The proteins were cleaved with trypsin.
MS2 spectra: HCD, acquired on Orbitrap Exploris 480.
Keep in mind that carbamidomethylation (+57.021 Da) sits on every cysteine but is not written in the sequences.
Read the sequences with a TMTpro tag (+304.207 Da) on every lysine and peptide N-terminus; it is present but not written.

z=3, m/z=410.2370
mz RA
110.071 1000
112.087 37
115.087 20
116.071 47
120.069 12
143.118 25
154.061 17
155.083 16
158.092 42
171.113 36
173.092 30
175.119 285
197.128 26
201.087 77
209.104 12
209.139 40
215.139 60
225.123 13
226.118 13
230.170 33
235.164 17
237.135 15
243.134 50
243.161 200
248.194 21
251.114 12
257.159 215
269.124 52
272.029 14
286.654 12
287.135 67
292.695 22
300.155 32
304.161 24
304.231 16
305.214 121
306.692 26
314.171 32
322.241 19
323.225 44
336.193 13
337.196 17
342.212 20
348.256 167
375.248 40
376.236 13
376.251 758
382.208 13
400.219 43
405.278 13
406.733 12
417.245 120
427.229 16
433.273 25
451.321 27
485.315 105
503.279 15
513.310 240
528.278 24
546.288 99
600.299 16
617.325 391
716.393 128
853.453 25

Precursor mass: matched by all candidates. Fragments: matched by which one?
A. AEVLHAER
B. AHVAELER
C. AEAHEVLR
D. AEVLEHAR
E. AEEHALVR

B: AHVAELER. Matched fragment ions of the b and y series: 5 for A, 14 for B, 4 for C, 4 for D and 4 for E.

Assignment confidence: confident, 99%
Fragment matches:
mz,ion
110.071,immonium H
112.087,immonium R-NH3
143.118,VA-CO internal
158.092,y1-NH3
171.113,VA internal
173.092,AE-CO internal
175.119,y1
201.087,AE internal
209.139,HV-CO internal
215.139,EL-CO internal
225.123,EL-H2O internal
237.135,HV internal
243.134,EL internal
257.159,b2++
287.135,y2-NH3
300.155,VAE internal
304.161,y2
305.214,whole tag
306.692,b3++
314.171,AEL internal
342.212,b4++
348.256,a1
376.251,b1
400.219,y3-NH3
406.733,b5++
417.245,y3
427.229,y7++
485.315,a2
513.310,b2
528.278,y4-H2O
546.288,y4
600.299,y5-NH3
617.325,y5
716.393,y6
853.453,y7